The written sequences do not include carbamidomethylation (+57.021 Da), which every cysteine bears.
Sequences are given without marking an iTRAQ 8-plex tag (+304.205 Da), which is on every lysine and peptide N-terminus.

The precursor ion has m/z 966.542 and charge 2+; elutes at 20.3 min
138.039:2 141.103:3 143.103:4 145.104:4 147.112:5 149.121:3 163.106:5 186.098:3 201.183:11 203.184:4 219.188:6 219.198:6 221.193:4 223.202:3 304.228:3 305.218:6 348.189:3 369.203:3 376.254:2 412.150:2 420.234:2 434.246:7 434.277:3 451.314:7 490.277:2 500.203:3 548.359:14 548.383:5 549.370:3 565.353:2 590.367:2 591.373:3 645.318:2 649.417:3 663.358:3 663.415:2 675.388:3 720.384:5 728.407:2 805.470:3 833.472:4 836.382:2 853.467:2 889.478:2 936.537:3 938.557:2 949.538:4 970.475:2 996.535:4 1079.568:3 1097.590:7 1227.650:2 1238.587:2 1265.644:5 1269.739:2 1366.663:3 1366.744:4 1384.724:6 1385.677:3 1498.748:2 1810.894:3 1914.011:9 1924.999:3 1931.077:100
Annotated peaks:
451.314 → y1
649.417 → y3
936.537 → y5
1269.739 → y8
663.358 → b3
720.384 → b4
833.472 → b5
996.535 → b6
1097.590 → b7
1384.724 → b9
1079.568 → b7-H2O
1265.644 → b8-H2O
805.470 → a5
Proposed peptide: ETQGLYTWTPK - 0.90
Elemental formula: C75[13C]14H138N20[15N]2O25; Monoisotopic mass: 1931.0614 Da; Explained intensity: 16%; Bonds covered: 8 of 10; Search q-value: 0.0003; Measured neutral mass: 1931.069 Da; Order taken from the database: E1-Q3

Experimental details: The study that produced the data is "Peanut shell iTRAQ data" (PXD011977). The sample was sourced from Arachis hypogaea. Experimental condition: run type: fraction series; material: shell; extract: high-pH reversed-phase peptide fraction; itraq channels: mixed treatment conditions. The peptides come from proteins digested with trypsin. Instrument = TripleTOF 5600.